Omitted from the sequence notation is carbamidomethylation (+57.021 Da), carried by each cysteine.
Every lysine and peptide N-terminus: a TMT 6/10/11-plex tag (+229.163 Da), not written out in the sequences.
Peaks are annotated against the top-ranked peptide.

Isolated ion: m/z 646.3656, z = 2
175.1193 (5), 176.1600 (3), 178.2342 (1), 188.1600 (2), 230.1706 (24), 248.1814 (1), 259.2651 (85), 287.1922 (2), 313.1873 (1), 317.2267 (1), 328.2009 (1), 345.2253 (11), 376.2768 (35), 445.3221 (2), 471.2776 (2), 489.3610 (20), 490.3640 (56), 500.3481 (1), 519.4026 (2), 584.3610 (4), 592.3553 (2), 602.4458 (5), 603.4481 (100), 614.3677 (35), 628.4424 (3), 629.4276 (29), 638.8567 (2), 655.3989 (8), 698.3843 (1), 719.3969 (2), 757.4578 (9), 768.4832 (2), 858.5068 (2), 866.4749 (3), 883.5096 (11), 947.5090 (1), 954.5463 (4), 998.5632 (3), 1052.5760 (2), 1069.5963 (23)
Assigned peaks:
175.12  y1 +R
345.23  y3 +AV
757.46  y7
858.51  y8 +T
287.19  b1 +G
719.40  b5
947.51  b7 +ID
328.20  y3-17
471.28  b3-64
584.36  b4-64
655.40  b5-64
768.48  b6-64
883.51  b7-64
954.55  b8-64
614.37  precursor-64^2
230.17  intact tag
Best candidate: GM[+15.9949]TLAIDAVR (90%)
Molecular formula: C52[13C]4H99N14[15N]O17S | Calculated monoisotopic mass: 1290.7169 Da | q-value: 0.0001 | Source protein: Pyruvate carboxylase (pyc, Q9KWU4) | Stretches of unproven order: L4-A5, I6-D7, A8-V9

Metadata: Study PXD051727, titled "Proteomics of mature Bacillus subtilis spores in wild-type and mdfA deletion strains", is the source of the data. In terms of species, the sample is from Bacillus subtilis PY79. Proteolytic enzyme: trypsin. The data come from Orbitrap Fusion.